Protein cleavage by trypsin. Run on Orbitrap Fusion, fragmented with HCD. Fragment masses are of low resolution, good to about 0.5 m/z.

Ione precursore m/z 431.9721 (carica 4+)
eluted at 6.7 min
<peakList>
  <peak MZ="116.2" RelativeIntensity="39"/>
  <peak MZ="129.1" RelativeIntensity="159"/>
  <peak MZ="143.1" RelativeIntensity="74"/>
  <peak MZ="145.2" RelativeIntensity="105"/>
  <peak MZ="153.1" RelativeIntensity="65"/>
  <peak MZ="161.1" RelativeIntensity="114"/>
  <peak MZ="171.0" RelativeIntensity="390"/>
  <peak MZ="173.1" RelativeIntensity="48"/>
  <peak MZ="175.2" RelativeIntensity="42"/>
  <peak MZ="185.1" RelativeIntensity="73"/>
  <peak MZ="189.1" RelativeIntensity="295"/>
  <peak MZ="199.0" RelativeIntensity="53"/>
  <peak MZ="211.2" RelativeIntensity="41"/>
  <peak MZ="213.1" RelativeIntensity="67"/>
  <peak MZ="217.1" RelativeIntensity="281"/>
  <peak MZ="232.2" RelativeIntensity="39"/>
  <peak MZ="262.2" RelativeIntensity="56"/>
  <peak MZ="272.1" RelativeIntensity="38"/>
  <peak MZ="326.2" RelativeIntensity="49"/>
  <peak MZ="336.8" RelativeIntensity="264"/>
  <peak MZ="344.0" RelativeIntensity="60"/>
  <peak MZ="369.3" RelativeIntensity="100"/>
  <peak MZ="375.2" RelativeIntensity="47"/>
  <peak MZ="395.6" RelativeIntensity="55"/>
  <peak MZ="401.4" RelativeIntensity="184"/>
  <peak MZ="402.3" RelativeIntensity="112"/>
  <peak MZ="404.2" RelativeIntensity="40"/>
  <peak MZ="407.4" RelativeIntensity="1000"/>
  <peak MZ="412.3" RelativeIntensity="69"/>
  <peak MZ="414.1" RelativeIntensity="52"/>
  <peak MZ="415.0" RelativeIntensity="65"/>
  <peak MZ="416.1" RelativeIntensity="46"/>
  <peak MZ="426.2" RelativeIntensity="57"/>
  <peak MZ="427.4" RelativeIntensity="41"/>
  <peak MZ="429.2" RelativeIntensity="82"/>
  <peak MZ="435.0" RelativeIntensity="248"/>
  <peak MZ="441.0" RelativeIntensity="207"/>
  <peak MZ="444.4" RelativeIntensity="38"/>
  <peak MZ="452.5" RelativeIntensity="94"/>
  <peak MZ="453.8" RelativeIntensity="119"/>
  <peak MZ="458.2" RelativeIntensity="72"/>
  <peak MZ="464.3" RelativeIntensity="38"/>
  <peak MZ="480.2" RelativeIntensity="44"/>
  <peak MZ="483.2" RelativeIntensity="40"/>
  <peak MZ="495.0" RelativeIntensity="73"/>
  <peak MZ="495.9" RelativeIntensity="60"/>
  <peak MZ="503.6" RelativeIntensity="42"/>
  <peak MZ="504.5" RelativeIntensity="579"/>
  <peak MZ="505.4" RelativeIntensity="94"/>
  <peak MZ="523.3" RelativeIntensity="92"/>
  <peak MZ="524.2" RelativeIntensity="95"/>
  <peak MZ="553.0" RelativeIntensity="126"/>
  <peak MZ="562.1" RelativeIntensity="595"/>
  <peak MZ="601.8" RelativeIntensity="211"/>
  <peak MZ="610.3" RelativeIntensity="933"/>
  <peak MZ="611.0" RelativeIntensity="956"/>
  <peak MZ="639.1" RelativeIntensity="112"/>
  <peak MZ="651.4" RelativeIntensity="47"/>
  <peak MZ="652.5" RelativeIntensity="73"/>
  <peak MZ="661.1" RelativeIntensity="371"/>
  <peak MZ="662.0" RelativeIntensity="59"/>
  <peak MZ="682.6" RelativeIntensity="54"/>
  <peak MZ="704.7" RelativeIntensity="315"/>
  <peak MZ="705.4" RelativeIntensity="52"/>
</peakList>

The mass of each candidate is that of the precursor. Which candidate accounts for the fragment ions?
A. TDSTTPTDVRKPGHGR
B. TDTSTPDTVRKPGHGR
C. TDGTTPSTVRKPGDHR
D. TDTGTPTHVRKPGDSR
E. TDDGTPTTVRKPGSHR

It is B, TDTSTPDTVRKPGHGR. Matched b and y fragment ions: 25 for A, 27 for B, 8 for C, 9 for D and 7 for E.

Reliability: confident
Identified fragments:
175.2	y1
189.1	a2
217.1	b2
232.2	y2
336.8	y9+++
369.3	y3
401.4	b8-H2O++ or y11-H2O+++
407.4	y11+++
426.2	y4
441.0	y12+++
453.8	y8++
504.5	y9++
523.3	y5
553.0	y10-H2O++
562.1	y10++
610.3	y11++
651.4	y6
661.1	y12++
704.7	y13++